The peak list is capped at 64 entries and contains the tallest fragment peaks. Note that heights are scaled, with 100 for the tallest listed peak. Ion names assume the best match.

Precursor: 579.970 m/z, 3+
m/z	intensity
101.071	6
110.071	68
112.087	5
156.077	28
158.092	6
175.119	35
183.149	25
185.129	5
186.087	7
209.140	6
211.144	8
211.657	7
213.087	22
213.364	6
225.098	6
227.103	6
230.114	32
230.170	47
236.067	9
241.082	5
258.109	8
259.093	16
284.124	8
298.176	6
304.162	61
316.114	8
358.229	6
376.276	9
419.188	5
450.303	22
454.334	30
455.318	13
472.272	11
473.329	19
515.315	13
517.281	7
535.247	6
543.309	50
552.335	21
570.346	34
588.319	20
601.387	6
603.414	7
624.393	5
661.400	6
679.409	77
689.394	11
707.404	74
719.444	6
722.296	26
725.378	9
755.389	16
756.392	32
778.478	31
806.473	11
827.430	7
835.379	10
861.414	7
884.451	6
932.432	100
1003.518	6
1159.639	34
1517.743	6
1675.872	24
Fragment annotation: 175.119 -> y1; 304.162 -> y2; 419.188 -> y3; 722.296 -> y6; 835.379 -> y7; 932.432 -> y8; 455.318 -> b2; 570.346 -> b3; 707.404 -> b4; 806.473 -> b5; 158.092 -> y1-NH3; 689.394 -> b4-H2O; 679.409 -> a4; 778.478 -> a5; 183.149 -> internal PI-CO; 211.144 -> internal PI; 213.087 -> internal PD; 298.176 -> internal PIS; 110.071 -> imm(H); 112.087 -> imm(R-NH3); 230.170 -> whole tag
Possible sequences:
* K[+229.1629]PDHVPISSEDER - very strong
PTMs: a TMT 6/10/11-plex tag on K1
Formula: C71[13C]4H121N20[15N]O26
Calculated monoisotopic mass: 1736.8896 Da
Cleavages seen: 9 of 12
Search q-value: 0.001
Protein match: Ubiquitin-like modifier-activating enzyme 6 (UBA6, A0AVT1)
Residues: 810-822
Organism: Homo sapiens
Neutral mass: 1736.888 Da
Order taken from the database: K1-P2, S8-E10

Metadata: This one is from Homo sapiens. Recorded for this sample: material: esophageal biopsy; multiplexed: Barrett's esophagus, paired adjacent normal and non-Barrett's control biopsies. Proteins were digested with trypsin. The data come from Q Exactive HF-X. Fragment m/z values are singly charged equivalents where a charge could be assigned, and as recorded otherwise.